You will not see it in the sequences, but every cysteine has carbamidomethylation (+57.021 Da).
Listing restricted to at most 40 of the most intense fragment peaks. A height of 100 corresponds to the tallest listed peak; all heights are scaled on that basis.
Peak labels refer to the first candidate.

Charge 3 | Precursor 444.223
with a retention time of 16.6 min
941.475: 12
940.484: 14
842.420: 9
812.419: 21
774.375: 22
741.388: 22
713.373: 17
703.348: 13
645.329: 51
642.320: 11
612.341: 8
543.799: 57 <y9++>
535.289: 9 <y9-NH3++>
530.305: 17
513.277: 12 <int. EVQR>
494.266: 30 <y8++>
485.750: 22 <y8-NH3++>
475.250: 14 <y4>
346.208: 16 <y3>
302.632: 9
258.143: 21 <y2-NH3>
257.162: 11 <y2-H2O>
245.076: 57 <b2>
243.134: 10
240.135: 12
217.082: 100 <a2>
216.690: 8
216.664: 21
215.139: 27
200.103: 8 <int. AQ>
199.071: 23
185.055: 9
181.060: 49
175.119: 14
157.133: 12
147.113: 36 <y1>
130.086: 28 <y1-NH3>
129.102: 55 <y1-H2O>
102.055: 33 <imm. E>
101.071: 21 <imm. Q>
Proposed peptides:
#1 DEVQREVEAQK | 99%
Elemental formula: C54H91N17O22 | Share of listed intensity explained: 56% | Measured neutral mass: 1329.647 Da

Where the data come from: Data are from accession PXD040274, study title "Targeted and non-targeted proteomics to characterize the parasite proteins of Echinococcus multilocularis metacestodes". The specimen is from Echinococcus multilocularis. The sample: material: metacestode vesicle tissue; method: nanoLC C18, Q Exactive, data-dependent label-free. Proteins were subjected to digestion with trypsin. Fragmented using HCD.